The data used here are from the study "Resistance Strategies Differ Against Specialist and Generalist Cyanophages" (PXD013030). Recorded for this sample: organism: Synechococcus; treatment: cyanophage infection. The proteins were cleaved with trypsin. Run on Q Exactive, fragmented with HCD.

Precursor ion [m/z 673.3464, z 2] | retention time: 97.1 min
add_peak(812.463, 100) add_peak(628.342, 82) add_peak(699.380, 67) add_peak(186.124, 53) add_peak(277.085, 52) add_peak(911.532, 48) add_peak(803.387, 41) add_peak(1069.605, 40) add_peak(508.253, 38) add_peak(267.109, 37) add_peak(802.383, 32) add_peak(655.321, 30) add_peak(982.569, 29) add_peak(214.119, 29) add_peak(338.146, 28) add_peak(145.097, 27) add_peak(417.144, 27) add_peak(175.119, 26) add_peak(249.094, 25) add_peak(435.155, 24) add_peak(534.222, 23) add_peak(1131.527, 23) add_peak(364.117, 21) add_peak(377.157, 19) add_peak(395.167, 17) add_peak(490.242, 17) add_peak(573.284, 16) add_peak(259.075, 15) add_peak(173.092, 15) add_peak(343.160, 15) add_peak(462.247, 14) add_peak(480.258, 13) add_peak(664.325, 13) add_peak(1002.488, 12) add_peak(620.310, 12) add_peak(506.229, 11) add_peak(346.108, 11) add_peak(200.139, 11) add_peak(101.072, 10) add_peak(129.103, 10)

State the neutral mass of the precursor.
1344.678 Da = 2 × (m/z − 1.00728).

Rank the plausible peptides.
M[+15.9949]ESAVLAPVQER 99%

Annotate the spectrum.
175.12 = y1 +R, 628.34 = y5, 699.38 = y6 +A, 812.46 = y7 +L, 911.53 = y8 +V, 982.57 = y9 +A, 1069.61 = y10 +S, 277.09 = b2 +M[+15.9949]E, 364.12 = b3 +S, 435.16 = b4 +A, 534.22 = b5 +V, 259.08 = b2-H2O, 346.11 = b3-H2O, 417.14 = b4-H2O, 249.09 = a2, 506.23 = a5, 101.07 = immonium Q